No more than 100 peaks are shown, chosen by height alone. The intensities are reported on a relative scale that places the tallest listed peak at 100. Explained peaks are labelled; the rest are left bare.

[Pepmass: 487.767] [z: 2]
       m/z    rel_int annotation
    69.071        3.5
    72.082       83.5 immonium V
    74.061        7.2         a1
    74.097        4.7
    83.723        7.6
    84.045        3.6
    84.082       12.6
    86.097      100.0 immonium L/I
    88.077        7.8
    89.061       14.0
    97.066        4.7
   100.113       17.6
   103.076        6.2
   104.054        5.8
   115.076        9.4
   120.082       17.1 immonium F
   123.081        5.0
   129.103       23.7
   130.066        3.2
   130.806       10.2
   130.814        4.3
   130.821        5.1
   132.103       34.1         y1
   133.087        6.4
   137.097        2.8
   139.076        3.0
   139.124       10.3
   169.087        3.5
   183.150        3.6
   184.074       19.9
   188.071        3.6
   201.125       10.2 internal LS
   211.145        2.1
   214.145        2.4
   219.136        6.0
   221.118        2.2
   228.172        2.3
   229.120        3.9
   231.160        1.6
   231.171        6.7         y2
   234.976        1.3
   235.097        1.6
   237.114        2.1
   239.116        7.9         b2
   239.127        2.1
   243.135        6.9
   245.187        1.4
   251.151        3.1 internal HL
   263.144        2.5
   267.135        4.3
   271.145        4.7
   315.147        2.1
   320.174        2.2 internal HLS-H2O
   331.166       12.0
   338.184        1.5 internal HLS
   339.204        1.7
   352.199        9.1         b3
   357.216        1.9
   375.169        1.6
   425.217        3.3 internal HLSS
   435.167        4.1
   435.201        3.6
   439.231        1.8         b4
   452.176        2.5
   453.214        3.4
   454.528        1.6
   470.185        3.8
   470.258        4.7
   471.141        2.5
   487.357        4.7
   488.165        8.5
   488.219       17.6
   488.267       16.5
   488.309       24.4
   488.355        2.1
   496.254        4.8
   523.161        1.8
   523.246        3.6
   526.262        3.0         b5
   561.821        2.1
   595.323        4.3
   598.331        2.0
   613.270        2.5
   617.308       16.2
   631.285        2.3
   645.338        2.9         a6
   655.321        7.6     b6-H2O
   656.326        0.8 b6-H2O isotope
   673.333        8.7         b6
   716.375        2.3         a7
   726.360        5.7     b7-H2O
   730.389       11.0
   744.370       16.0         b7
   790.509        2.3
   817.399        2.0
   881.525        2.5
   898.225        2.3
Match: THLSSFAVL
Confidence in the match: very strong, 99%
Other contenders: none close
Elemental formula: C45H71N11O13
Explained intensity: 44%
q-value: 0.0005
Species: Homo sapiens
Measured neutral mass: 973.519 Da

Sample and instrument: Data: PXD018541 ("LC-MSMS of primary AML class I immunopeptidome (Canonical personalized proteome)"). The material is from Homo sapiens. Experimental condition: material: leukemic blasts; clinical group: acute myeloid leukemia; extract: MHC class I peptides. Protease treatment was omitted before the peptides were measured. The instrument used was Q Exactive HF.